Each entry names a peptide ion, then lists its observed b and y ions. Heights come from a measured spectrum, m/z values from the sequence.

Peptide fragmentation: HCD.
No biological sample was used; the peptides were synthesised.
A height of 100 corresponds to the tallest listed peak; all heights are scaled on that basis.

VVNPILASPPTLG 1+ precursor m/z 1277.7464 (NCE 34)
• 484.2766 (100) [y(5)]
• 387.2238 (15) [y(4)]
• 313.1870 (9) [b(3)]
• 410.2398 (5) [b(4)]
• 523.3239 (4) [b(5)]
• 571.3086 (3) [y(6)]
• 199.1441 (2) [b(2)]
• 636.4079 (2) [b(6)]
• 794.4771 (2) [b(8)]
• 290.1711 (1) [y(3)]
• 189.1234 (1) [y(2)]
• 707.4450 (1) [b(7)]
• 965.5666 (1) [y(10)]

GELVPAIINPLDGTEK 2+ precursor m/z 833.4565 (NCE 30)
• 1267.6892 (100) [y(12)]
• 300.1554 (92) [b(3)]
• 634.3483 (53) [y(12)++]
• 759.3883 (28) [y(7)]
• 873.4312 (22) [y(8)]
• 187.0713 (20) [b(2)]
• 986.5153 (20) [y(9)]
• 399.2238 (14) [b(4)]
• 1099.5994 (10) [y(10)]
• 434.2245 (8) [y(4)]
• 1170.6365 (6) [y(11)]
• 147.1128 (3) [y(1)]
• 1366.7577 (2) [y(13)]
• 549.2515 (2) [y(5)]
• 683.8824 (2) [y(13)++]

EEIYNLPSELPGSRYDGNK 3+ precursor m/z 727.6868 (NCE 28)
• 710.3468 (100) [y(13)++]
• 905.4420 (25) [y(16)++]
• 259.0925 (25) [b(2)]
• 993.4749 (19) [y(9)]
• 823.9103 (17) [y(15)++]
• 766.8888 (17) [y(14)++]
• 372.1765 (9) [b(3)]
• 961.9839 (8) [y(17)++]
• 318.1772 (6) [y(3)]
• 497.2411 (6) [y(9)++]
• 1419.6863 (5) [y(13)]
• 762.3668 (4) [b(6)]
• 896.4221 (4) [y(8)]
• 661.8204 (4) [y(12)++]
• 553.7831 (4) [y(10)++]
• 147.1128 (4) [y(1)]
• 793.3965 (3) [b(14)++]
• 649.2828 (3) [b(5)]
• 1106.5588 (2) [y(10)]
• 618.3044 (2) [y(11)++]
• 261.1557 (2) [y(2)]

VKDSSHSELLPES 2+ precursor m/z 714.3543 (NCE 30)
• 332.1452 (100) [y(3)]
• 1096.5634 (65) [b(10)]
• 983.4792 (21) [b(9)]
• 870.3952 (9) [b(8)]
• 492.2433 (8) [b(9)++]
• 548.7853 (7) [b(10)++]
• 235.0925 (5) [y(2)]
• 445.2293 (5) [y(4)]
• 597.3117 (4) [b(11)++]
• 654.3206 (4) [b(6)]
• 435.7012 (3) [b(8)++]
• 661.8329 (3) [b(12)++]
• 741.3526 (2) [b(7)]
• 998.4789 (2) [y(9)]
• 228.1707 (1) [b(2)]
• 343.1976 (1) [b(3)]
• 1200.5378 (1) [y(11)]
• 1193.6161 (1) [b(11)]
• 1322.6587 (1) [b(12)]
• 1085.5110 (1) [y(10)]

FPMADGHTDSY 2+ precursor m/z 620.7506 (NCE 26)
• 547.2164 (100) [y(10)++]
• 996.3727 (28) [y(9)]
• 865.3323 (21) [y(8)]
• 486.6976 (18) [b(9)++]
• 245.1284 (16) [b(2)]
• 530.2136 (15) [b(10)++]
• 182.0812 (14) [y(1)]
• 269.1132 (10) [y(2)]
• 794.2952 (10) [y(7)]
• 1093.4255 (10) [y(10)]
• 679.2682 (5) [y(6)]
• 756.3134 (5) [b(7)]
• 972.3880 (5) [b(9)]
• 498.6900 (4) [y(9)++]
• 376.1689 (4) [b(3)]
• 429.1842 (3) [b(8)++]
• 562.2330 (3) [b(5)]
• 485.1878 (3) [y(4)]
• 857.3610 (3) [b(8)]
• 622.2467 (2) [y(5)]
• 1059.4200 (2) [b(10)]
• 384.1401 (1) [y(3)]
• 378.6603 (1) [b(7)++]

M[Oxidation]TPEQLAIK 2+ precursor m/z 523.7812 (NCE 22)
• 798.4720 (100) [y(7)]
• 249.0903 (61) [b(2)]
• 399.7396 (17) [y(7)++]
• 147.1128 (4) [y(1)]
• 899.5197 (3) [y(8)]
• 260.1969 (3) [y(2)]
• 701.4192 (2) [y(6)]
• 572.3766 (2) [y(5)]
• 331.2340 (2) [y(3)]
• 787.3655 (2) [b(7)]
• 900.4495 (2) [b(8)]
• 444.3181 (1) [y(4)]

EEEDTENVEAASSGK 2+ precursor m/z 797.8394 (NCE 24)
• 649.3151 (100) [y(7)]
• 862.4265 (76) [y(9)]
• 378.1983 (59) [y(4)]
• 991.4691 (52) [y(10)]
• 520.2725 (49) [y(6)]
• 449.2354 (40) [y(5)]
• 1092.5167 (37) [y(11)]
• 1207.5437 (36) [y(12)]
• 748.3835 (36) [y(8)]
• 259.0925 (32) [b(2)]
• 1336.5863 (29) [y(13)]
• 291.1663 (26) [y(3)]
• 668.7968 (13) [y(13)++]
• 204.1343 (12) [y(2)]
• 946.3636 (12) [b(8)]
• 388.1351 (12) [b(3)]
• 604.2097 (11) [b(5)]
• 503.1620 (10) [b(4)]
• 733.2523 (7) [b(6)]
• 847.2952 (6) [b(7)]
• 1217.4805 (4) [b(11)]
• 1075.4062 (4) [b(9)]
• 546.7620 (3) [y(11)++]
• 147.1128 (3) [y(1)]
• 1146.4434 (3) [b(10)]
• 1304.5125 (1) [b(12)]

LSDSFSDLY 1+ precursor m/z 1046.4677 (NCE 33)
• 316.1503 (100) [b(3)]
• 403.1823 (75) [b(4)]
• 201.1234 (75) [b(2)]
• 752.3098 (38) [b(7)]
• 550.2507 (33) [b(5)]
• 295.1652 (22) [y(2)]
• 637.2828 (14) [b(6)]
• 182.0812 (9) [y(1)]
• 865.3938 (4) [b(8)]

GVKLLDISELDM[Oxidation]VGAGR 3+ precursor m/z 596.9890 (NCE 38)
• 360.1990 (100) [y(4)]
• 459.2674 (48) [y(5)]
• 626.3872 (28) [b(6)]
• 721.3298 (26) [y(7)]
• 398.2762 (21) [b(4)]
• 606.3028 (20) [y(6)]
• 511.3603 (13) [b(5)]
• 175.1190 (13) [y(1)]
• 739.4713 (10) [b(7)]
• 232.1404 (10) [y(2)]
• 834.4138 (9) [y(8)]
• 303.1775 (9) [y(3)]
• 955.5459 (8) [b(9)]
• 157.0972 (4) [b(2)]
• 285.1921 (4) [b(3)]
• 826.5033 (4) [b(8)]
• 1050.4884 (3) [y(10)]
• 963.4564 (2) [y(9)]
• 303.6550 (2) [y(6)++]
• 1183.6569 (2) [b(11)]
• 1068.6299 (2) [b(10)]
• 313.6972 (1) [b(6)++]

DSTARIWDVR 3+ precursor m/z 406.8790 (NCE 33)
• 274.1874 (100) [y(2)]
• 175.1190 (18) [y(1)]
• 508.7854 (13) [y(8)++]
• 458.2616 (12) [y(7)++]
• 389.2143 (11) [y(3)]
• 575.2936 (7) [y(4)]
• 830.4155 (6) [b(7)]
• 688.3777 (5) [y(5)]
• 203.0663 (4) [b(2)]
• 552.3015 (3) [y(9)++]
• 531.2521 (2) [b(5)]
• 422.7430 (2) [y(6)++]
• 644.3362 (1) [b(6)]

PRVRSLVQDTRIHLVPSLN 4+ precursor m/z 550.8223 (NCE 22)
• 690.0761 (100) [b(18)+++]
• 591.0198 (33) [b(15)+++]
• 133.0608 (33) [y(1)]
• 652.3814 (27) [b(17)+++]
• 526.3040 (8) [b(9)++]
• 430.2296 (7) [y(4)]
• 575.3406 (4) [y(10)++]
• 246.1448 (3) [y(2)]
• 557.9970 (2) [b(14)+++]
• 623.3707 (1) [b(16)+++]
• 520.3024 (1) [b(13)+++]
• 642.3821 (1) [y(6)]
• 529.2980 (1) [y(5)]
• 886.0261 (1) [b(15)++]
• 270.1766 (1) [b(7)+++]
• 535.6422 (1) [y(14)+++]
• 333.1768 (1) [y(3)]

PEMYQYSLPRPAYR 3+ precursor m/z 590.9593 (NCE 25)
• 772.8876 (100) [y(12)++]
• 837.4089 (49) [y(13)++]
• 707.3673 (45) [y(11)++]
• 227.1026 (30) [b(2)]
• 625.8356 (25) [y(10)++]
• 561.8063 (14) [y(9)++]
• 358.1431 (9) [b(3)]
• 480.2747 (5) [y(8)++]
• 521.2064 (4) [b(4)]
• 175.1190 (3) [y(1)]
• 380.2166 (2) [y(6)++]
• 436.7587 (2) [y(7)++]

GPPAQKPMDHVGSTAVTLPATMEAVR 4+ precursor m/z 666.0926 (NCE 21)
• 437.7262 (100) [y(8)++]
• 874.4451 (76) [y(8)]
• 837.9171 (48) [b(17)++]
• 894.4591 (42) [b(18)++]
• 787.3932 (19) [b(16)++]
• 558.9471 (14) [b(17)+++]
• 737.8590 (13) [b(15)++]
• 706.3552 (11) [y(6)]
• 777.3923 (7) [y(7)]
• 605.3076 (6) [y(5)]
• 494.2682 (6) [y(9)++]
• 474.2671 (5) [y(4)]
• 525.2646 (2) [b(16)+++]
• 596.6418 (2) [b(18)+++]
• 544.7921 (2) [y(10)++]
• 175.1190 (2) [y(1)]
• 651.8166 (2) [b(13)++]
• 345.2245 (2) [y(3)]
• 686.3543 (2) [b(21)+++]
• 252.1343 (2) [b(3)]
• 987.5292 (2) [y(9)]
• 836.4297 (2) [y(24)+++]
• 579.7899 (1) [b(11)++]
• 274.1874 (1) [y(2)]
• 353.6812 (1) [y(6)++]
• 628.9927 (1) [b(19)+++]
• 492.2418 (1) [b(15)+++]
• 1088.5769 (1) [y(10)]
• 155.0815 (1) [b(2)]
• 978.5040 (1) [b(20)++]
• 702.3405 (1) [b(14)++]
• 579.3250 (1) [b(6)]
• 451.2299 (1) [b(5)]

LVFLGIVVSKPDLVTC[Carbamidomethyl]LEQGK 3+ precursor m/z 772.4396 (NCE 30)
• 922.0033 (100) [y(17)++]
• 213.1598 (96) [b(2)]
• 360.2282 (76) [b(3)]
• 1259.6300 (74) [y(11)]
• 836.9506 (56) [y(15)++]
• 1052.0796 (56) [y(19)++]
• 787.4163 (34) [y(14)++]
• 835.3978 (33) [y(7)]
• 978.5453 (32) [y(18)++]
• 530.3337 (27) [b(5)]
• 694.3661 (18) [y(12)++]
• 737.8821 (17) [y(13)++]
• 893.4926 (16) [y(16)++]
• 1474.7570 (16) [y(13)]
• 332.1928 (15) [y(3)]
• 734.3502 (14) [y(6)]
• 204.1343 (12) [y(2)]
• 461.2354 (11) [y(4)]
• 934.4662 (9) [y(8)]
• 643.4178 (9) [b(6)]
• 630.3187 (8) [y(11)++]
• 1047.5503 (7) [y(9)]
• 1387.7250 (7) [y(12)]
• 574.3195 (6) [y(5)]
• 473.3122 (6) [b(4)]
• 1573.8254 (5) [y(14)]
• 147.1128 (5) [y(1)]
• 1162.5773 (4) [y(10)]
• 418.2025 (4) [y(7)++]
• 742.4861 (3) [b(7)]
• 1101.6138 (2) [y(20)++]